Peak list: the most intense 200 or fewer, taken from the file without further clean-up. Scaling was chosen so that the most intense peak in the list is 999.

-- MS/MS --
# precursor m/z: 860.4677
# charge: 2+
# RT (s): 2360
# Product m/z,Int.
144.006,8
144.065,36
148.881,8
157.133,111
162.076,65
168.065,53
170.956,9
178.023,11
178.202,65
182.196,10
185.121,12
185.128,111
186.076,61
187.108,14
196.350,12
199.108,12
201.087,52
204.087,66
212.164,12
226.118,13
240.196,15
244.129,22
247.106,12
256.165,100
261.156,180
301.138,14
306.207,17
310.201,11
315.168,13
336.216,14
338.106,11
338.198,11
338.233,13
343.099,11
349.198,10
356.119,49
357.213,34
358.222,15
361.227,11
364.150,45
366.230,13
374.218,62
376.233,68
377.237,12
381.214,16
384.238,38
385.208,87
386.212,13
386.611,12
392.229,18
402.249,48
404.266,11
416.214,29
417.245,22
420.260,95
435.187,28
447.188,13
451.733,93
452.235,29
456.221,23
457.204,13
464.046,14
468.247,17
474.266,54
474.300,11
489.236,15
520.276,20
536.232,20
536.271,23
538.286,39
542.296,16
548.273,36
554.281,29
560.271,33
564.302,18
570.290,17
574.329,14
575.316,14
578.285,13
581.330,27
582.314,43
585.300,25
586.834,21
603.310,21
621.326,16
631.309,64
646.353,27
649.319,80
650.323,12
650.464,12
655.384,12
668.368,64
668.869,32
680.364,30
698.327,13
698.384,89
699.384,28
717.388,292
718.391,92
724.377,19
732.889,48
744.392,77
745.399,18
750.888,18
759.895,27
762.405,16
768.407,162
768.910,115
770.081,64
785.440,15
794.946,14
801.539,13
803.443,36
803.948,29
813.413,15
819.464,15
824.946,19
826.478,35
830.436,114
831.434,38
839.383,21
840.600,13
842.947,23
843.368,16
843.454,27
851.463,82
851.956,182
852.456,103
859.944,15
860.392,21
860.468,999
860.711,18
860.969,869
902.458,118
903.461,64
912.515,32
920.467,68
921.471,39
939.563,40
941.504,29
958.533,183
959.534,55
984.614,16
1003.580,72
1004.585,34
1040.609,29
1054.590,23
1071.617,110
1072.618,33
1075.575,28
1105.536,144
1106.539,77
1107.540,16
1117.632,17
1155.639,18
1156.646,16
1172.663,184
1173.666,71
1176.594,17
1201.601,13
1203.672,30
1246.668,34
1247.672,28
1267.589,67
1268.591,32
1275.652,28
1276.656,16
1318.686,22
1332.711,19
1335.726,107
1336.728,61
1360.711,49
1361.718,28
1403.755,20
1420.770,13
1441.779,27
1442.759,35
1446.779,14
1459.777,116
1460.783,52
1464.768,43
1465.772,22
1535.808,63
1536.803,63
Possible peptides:
1) AIAEYTIKINEGGVKN - high
Mods: none
Elemental formula: C76H126N20O25
Calculated mass: 1718.9203 Da
Mass error: +0.3 ppm
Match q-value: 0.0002
From protein: Uncharacterized protein (LOC112291799, A0A2K1JIX3)
Organism: Physcomitrium patens
Measured neutral mass: 1718.921 Da
Order taken from the database: K15-N16
Identified fragments: y2 (261.156), y4 (417.245), y5 (474.266), y6 (603.310), y8 (830.436), y9 (958.533), y10 (1071.617), y11 (1172.663), y11++ (586.834), y12 (1335.726), y12++ (668.368), y13 (1464.768), y13++ (732.889), y14 (1535.808), y14++ (768.407), y15++ (824.946), b2 (185.128), b3 (256.165), b4 (385.208), b5 (548.273), b6 (649.319), b7 (762.405), b9 (1003.580), b10 (1117.632), b11 (1246.668), b13 (1360.711), b14 (1459.777), y2-NH3 (244.129), y6-H2O (585.300), y8-NH3 (813.413), y9-NH3 (941.504), y10-NH3 (1054.590), y11-NH3 (1155.639), y13-NH3++ (724.377), y14-NH3++ (759.895), b6-H2O (631.309), b7-H2O (744.392), b14-H2O (1441.779), b14-NH3 (1442.759), b15-H2O++ (785.440), a2 (157.133), a4 (357.213), a5 (520.276), a6 (621.326), a13 (1332.711), prec-H2O++ (851.463), prec-NH3++ (851.956), prec++ (860.468), int(AE) (201.087), int(AEY) (364.150), b4 isotope (386.212), b6 isotope (650.323), y12++ isotope (668.869), b7-H2O isotope (745.399), y14++ isotope (768.910), y8 isotope (831.434), prec-NH3++ isotope (852.456), prec++ isotope (860.969), y9 isotope (959.534), b9 isotope (1004.585), y10 isotope (1072.618), y11-NH3 isotope (1156.646), y11 isotope (1173.666), b11 isotope (1247.672), y12 isotope (1336.728), b13 isotope (1361.718), b14 isotope (1460.783), y13 isotope (1465.772), y14 isotope (1536.803)

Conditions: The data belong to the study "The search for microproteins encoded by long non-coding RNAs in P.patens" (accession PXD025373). The sample comes from Physcomitrium patens. Peptidomic mass spectrometry of the moss Physcomitrella patens was used to validate translation of small open reading frames predicted in long non-coding RNAs. Endogenous peptide extraction as described previously; LC-MS/MS on a Q Exactive HF. The sample: material: gametophore; extract: endogenous peptides. No enzymatic digestion preceded the measurement of these peptides. Note that the data were acquired on Q Exactive HF with HCD fragmentation.